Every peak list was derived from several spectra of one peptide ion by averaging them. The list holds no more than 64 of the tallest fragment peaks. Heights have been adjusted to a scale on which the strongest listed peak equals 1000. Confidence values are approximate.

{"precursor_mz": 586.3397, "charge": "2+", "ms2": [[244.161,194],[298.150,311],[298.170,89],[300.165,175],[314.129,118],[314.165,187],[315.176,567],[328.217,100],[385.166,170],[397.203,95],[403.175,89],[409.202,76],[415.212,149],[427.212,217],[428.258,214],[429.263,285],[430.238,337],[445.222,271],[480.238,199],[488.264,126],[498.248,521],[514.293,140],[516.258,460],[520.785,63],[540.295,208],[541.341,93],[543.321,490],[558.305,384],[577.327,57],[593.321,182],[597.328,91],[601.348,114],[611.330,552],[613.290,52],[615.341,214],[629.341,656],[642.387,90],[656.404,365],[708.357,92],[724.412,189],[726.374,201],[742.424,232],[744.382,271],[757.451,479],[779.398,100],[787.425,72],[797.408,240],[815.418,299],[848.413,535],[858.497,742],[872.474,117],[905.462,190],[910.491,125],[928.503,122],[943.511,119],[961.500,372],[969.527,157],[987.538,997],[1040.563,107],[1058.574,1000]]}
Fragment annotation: 244.161 -> y2, 430.238 -> y3, 543.321 -> y4, 656.404 -> y5, 757.451 -> y6, 858.497 -> y7, 987.538 -> y8, 1058.574 -> y9, 314.165 -> b3, 415.212 -> b4, 516.258 -> b5, 629.341 -> b6, 742.424 -> b7, 928.503 -> b8, 969.527 -> y8-18, 1040.563 -> y9-18, 520.785 -> y9-18(2+), 397.203 -> b4-18, 498.248 -> b5-18, 611.330 -> b6-18, 724.412 -> b7-18, 910.491 -> b8-18, 488.264 -> a5, 601.348 -> a6, 577.327 -> parent-18(2+), 300.165 -> internal IW, 315.176 -> internal WK, 328.217 -> internal TII, 403.175 -> internal AETT, 428.258 -> internal IWK, 429.263 -> internal TTII, 445.222 -> internal ETTI, 514.293 -> internal TIIW, 541.341 -> internal IIWK
Candidate peptides:
* IAETTIIWKP (prob. 99%)
Mods: none
Calculated monoisotopic mass: 1170.6649 Da
Explained intensity: 68%
Source protein: Glutamine synthetase root isozyme 3 (GLN4, P38561)
Species: Zea mays
Stretches of unproven order: K9-P10

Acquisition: Sample source (organism): Zea mays. Ions fragmented via CID.